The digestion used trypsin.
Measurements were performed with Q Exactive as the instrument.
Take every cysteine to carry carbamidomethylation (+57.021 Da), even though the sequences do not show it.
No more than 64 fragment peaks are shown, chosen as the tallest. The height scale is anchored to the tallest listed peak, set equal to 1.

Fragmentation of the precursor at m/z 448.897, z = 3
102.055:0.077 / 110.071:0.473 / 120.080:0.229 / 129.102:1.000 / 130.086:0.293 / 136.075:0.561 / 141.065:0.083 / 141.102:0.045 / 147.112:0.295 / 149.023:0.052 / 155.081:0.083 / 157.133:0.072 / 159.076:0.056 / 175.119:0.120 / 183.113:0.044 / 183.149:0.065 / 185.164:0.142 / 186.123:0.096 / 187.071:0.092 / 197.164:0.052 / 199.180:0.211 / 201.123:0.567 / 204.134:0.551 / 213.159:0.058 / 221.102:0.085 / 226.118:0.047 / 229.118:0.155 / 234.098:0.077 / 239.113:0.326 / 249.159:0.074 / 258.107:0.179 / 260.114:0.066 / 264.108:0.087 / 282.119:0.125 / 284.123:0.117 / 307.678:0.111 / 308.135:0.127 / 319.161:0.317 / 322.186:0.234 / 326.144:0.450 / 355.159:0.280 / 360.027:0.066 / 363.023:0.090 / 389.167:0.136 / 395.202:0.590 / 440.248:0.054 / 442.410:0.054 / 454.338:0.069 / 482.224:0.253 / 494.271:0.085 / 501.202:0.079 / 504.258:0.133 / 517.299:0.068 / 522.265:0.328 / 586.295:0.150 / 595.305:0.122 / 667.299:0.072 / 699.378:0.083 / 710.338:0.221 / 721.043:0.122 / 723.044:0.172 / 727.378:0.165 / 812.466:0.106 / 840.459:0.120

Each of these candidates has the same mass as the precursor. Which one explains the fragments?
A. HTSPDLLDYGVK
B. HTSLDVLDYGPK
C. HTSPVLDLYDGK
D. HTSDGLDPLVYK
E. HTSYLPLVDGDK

Candidate C. Matches (b and y ions) = 3 for A, 3 for B, 9 for C, 3 for D and 4 for E.

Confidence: 0.99
Peak identities:
- 110.07: immonium H
- 129.10: y1-H2O
- 130.09: y1-NH3
- 136.08: immonium Y
- 147.11: y1
- 186.12: y2-H2O
- 204.13: y2
- 221.10: b2-H2O
- 239.11: b2
- 308.14: b3-H2O
- 319.16: y3
- 326.14: b3
- 482.22: y4
- 494.27: a5
- 504.26: b5-H2O
- 522.27: b5
- 595.31: y5
- 710.34: y6